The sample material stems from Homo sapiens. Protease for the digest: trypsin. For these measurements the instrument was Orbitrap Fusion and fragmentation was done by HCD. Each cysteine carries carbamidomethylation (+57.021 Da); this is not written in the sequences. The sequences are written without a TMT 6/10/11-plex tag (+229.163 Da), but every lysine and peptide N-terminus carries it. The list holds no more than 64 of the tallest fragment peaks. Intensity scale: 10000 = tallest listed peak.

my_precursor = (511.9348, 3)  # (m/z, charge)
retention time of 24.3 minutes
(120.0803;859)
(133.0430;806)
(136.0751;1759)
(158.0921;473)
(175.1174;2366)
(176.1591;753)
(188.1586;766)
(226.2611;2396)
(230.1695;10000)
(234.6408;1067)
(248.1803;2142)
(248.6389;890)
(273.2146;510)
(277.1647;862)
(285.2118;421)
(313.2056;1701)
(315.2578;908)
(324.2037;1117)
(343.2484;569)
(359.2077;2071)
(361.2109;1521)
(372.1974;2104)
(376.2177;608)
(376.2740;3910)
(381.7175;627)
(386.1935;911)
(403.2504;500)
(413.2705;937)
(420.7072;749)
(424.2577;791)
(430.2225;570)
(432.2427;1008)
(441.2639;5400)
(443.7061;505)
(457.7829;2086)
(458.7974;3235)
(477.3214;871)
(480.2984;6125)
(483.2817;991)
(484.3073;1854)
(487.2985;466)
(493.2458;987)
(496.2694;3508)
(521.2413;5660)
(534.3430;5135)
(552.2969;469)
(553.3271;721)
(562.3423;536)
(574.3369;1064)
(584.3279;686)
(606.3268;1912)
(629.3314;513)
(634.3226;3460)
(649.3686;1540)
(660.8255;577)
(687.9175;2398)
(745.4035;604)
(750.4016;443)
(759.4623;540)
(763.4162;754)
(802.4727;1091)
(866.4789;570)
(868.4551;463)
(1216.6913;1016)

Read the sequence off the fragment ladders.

A precursor at m/z 511.9348 with charge 3+ means a neutral mass of 1532.783 Da.

y series (read from the C-terminus; start 19.018, water plus a proton):
y1 376.2740: +357.2562 = K(+229.16)
y2 477.3214: +101.0474 = T
y3 534.3430: +57.0216 = G
y4 649.3686: +115.0256 = D
y5 763.4162: +114.0476 = N
What is left from the last y ion to MH+: 770.37 = a gap, not read here

From the N-terminus, the b series, with one proton (1.007) as its origin:
b1 361.2109: +360.2036 = M with the terminal +229.16
b2 521.2413: +160.0304 = C(+57.02)
b3 634.3226: +113.0813 = L/I

Between the cleavages of b 634.3226 and y 763.4162, by the precursor mass: 137.06 = H

With a calculated mass of 1532.785 Da, MCIHNDGTK is the matched peptide. The steps do not tell L from I, so the letters chosen there are not shown by the ladders.

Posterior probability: 0.99
Marked peaks: imm(C(cam)) = 133.0430 | tag ion = 230.1695 | b1 = 361.2109 | y1 = 376.2740 | b4²⁺ = 386.1935 | y2 = 477.3214 | a2 = 493.2458 | b2 = 521.2413 | y3 = 534.3430 | a3 = 606.3268 | b3 = 634.3226 | y4 = 649.3686 | y5-H2O = 745.4035 | y5 = 763.4162